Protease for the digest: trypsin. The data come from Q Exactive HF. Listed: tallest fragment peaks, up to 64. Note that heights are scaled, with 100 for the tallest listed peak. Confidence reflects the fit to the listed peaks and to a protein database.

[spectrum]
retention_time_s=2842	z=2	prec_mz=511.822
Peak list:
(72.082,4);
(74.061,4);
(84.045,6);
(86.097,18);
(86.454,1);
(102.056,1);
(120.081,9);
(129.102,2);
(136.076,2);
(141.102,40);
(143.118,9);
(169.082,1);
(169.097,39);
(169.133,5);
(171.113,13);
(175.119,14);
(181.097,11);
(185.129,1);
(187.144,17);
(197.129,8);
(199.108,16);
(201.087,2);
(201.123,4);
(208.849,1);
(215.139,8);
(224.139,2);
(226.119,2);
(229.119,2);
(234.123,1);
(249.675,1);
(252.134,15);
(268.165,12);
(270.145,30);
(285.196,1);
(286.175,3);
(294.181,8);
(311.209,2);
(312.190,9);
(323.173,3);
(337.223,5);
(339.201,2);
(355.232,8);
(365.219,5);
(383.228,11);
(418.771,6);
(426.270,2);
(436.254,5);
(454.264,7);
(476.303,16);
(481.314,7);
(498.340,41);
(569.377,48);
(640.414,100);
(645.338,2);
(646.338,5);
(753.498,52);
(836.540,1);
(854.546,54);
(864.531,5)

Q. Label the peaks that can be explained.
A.
y1 +R	175.12
y4 +PLL	498.34
y5 +A	569.38
y6 +A	640.41
y7 +L	753.50
y8 +T	854.55
y9²⁺ +P	476.30
b2 +AP	169.10
b3 +T	270.15
b4 +L	383.23
b5 +A	454.26
y4-NH3	481.31
y8-H2O	836.54
y8-H2O²⁺	418.77
b3-H2O	252.13
b4-H2O	365.22
b5-H2O	436.25
a2	141.10
a4	355.23
a5	426.27
PT-CO internal	171.11
PT-H2O internal	181.10
LA internal	185.13
TL-CO internal	187.14
TL-H2O internal	197.13
PT internal	199.11
TL internal	215.14
TLA-H2O internal	268.17
TLA internal	286.18
PTL-H2O internal	294.18
PTL internal	312.19
imm. T	74.06
imm. L/I	86.10

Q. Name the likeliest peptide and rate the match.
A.
  APTLAAPLLR (99%)

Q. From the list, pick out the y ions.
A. y1, y4, y5, y6, y7, y8 and y9.

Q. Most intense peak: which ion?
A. The m/z 640.414 peak is y6, meaning the last 6 residues (AAPLLR), charge 1+.

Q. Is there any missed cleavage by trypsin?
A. None.